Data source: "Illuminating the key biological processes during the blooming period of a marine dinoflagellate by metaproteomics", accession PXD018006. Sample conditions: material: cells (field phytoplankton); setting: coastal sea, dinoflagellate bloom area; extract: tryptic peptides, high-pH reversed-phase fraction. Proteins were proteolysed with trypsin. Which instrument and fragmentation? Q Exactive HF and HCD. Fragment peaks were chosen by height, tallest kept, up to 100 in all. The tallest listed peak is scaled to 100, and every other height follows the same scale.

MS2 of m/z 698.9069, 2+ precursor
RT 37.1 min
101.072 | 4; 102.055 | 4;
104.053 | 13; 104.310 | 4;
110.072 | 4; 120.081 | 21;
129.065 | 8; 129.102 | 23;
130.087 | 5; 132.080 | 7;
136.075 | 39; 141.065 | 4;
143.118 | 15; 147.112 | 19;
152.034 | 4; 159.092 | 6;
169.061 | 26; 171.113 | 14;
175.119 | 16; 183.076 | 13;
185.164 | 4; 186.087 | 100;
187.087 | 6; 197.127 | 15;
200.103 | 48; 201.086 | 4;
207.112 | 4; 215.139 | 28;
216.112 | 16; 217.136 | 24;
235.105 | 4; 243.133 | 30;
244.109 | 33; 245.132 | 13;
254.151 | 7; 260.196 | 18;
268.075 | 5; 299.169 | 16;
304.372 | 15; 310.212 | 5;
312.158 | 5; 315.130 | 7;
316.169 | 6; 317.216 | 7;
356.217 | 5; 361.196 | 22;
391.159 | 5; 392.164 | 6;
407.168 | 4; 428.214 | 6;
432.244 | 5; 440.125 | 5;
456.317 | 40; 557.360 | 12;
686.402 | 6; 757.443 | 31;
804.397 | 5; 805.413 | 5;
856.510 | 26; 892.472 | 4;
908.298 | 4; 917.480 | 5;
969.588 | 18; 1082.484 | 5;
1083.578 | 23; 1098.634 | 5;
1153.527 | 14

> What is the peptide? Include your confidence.
GQIELVAETPVLK, 0.99

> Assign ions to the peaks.
101.072 immonium Q, 102.055 immonium E, 129.102 y1-18, 130.087 y1-17, 147.112 y1, 169.061 b2-17, 186.087 b2, 260.196 y2, 299.169 b3, 310.212 int(PVL), 356.217 int(IEL), 428.214 b4, 456.317 y4, 557.360 y5, 686.402 y6, 757.443 y7, 856.510 y8, 969.588 y9, 1098.634 y10

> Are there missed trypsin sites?
None.

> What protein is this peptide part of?
Large ribosomal subunit protein uL10-like insertion domain-containing protein (PCOR1329_LOCUS41630, A0ABN9TRG1, Prorocentrum cordatum), residues 164 to 176 (other genes whose proteins hold it: 6).

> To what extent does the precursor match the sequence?
Calculated m/z 698.9059 implies an error of +1.4 ppm.